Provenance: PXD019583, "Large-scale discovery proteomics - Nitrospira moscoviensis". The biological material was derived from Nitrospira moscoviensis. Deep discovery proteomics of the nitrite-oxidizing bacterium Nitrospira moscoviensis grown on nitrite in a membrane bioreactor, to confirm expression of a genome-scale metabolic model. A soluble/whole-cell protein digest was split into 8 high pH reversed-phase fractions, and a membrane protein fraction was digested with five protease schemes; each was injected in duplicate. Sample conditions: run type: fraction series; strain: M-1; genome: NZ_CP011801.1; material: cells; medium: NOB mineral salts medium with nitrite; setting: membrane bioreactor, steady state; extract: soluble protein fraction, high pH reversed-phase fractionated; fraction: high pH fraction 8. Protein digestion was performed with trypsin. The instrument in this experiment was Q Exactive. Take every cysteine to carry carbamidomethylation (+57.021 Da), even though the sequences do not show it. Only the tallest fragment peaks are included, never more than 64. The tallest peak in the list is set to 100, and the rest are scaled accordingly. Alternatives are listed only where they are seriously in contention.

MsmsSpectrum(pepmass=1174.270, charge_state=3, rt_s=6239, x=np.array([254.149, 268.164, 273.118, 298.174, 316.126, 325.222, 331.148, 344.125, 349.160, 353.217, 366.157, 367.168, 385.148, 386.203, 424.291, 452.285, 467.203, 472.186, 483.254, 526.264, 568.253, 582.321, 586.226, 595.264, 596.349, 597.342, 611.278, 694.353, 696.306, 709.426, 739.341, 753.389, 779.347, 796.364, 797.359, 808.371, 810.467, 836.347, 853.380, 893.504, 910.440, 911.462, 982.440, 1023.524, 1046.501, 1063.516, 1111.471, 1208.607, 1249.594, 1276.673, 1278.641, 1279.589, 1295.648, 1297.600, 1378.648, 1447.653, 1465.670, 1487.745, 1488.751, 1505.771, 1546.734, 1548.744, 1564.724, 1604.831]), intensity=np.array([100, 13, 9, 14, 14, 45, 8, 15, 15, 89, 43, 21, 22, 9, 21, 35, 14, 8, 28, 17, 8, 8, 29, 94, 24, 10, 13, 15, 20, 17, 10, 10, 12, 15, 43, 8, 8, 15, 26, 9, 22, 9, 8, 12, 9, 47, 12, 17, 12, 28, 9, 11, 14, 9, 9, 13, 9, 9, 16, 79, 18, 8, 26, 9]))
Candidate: GPIPMDGANPIWESVPGVVVPLSGQLITTPMHPN [confident, 99%]
Mods: none
Cleavages seen: 19 of 33
Organism: Nitrospira moscoviensis
Measured neutral mass: 3519.788 Da
Termini: one end was not made by the enzyme
Order taken from the database: G1-I3, P4-D6, G7-A8, P10-I11, P16-V19, P21-L22, G24-Q25, P30-M31, H32-N34
Annotated peaks: 367.168 [y3] | 595.264 [y5] | 696.306 [y6] | 797.359 [y7] | 910.440 [y8] | 1023.524 [y9] | 1208.607 [y11] | 1295.648 [y12] | 1505.771 [y14] | 753.389 [y14²⁺] | 1604.831 [y15] | 268.164 [b3] | 611.278 [b6] | 739.341 [b8] | 853.380 [b9] | 1063.516 [b11] | 1249.594 [b12] | 1378.648 [b13] | 1465.670 [b14] | 1564.724 [b15] | 349.160 [y3-H2O] | 779.347 [y7-H2O] | 1487.745 [y14-H2O] | 1488.751 [y14-NH3] | 836.347 [b9-NH3] | 1046.501 [b11-NH3] | 1447.653 [b14-H2O] | 1546.734 [b15-H2O] | 254.149 [internal VPG] | 273.118 [internal SGQ] | 298.174 [internal PLS] | 316.126 [internal WE] | 344.125 [internal PMD] | 353.217 [internal VPGV] | 366.157 [internal PMH] | 386.203 [internal LSGQ] | 452.285 [internal PGVVV] | 467.203 [internal TPMH] | 472.186 [internal PMDGA] | 483.254 [internal PLSGQ] | 526.264 [internal PIWE] | 586.226 [internal PMDGAN]